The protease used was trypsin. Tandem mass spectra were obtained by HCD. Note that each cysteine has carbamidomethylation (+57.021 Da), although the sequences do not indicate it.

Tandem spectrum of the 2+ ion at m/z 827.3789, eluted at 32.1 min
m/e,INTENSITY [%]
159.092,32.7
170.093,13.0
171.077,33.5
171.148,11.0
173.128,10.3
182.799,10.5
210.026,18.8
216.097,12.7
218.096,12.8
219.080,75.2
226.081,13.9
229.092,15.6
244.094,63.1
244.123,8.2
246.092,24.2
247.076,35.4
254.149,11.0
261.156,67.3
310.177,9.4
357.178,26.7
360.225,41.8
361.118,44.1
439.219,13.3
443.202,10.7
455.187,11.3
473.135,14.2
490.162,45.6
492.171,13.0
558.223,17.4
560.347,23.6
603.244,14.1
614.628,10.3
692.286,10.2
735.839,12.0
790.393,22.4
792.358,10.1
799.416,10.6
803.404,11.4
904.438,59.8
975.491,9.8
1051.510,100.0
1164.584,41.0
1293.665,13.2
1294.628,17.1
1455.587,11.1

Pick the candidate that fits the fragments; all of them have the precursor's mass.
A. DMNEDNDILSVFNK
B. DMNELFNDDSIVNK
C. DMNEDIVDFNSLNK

B: DMNELFNDDSIVNK.

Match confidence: 99%
Peak annotations: 261.156 -> y2 | 360.225 -> y3 | 560.347 -> y5 | 790.393 -> y7 | 904.438 -> y8 | 1051.510 -> y9 | 1164.584 -> y10 | 247.076 -> b2 | 361.118 -> b3 | 490.162 -> b4 | 603.244 -> b5 | 473.135 -> b4-NH3 | 219.080 -> a2 | 216.097 -> int(NE-CO) | 218.096 -> int(MN-CO) | 226.081 -> int(NE-H2O) | 244.094 -> int(NE) | 246.092 -> int(MN) | 357.178 -> int(NEL) | 492.171 -> int(FNDD)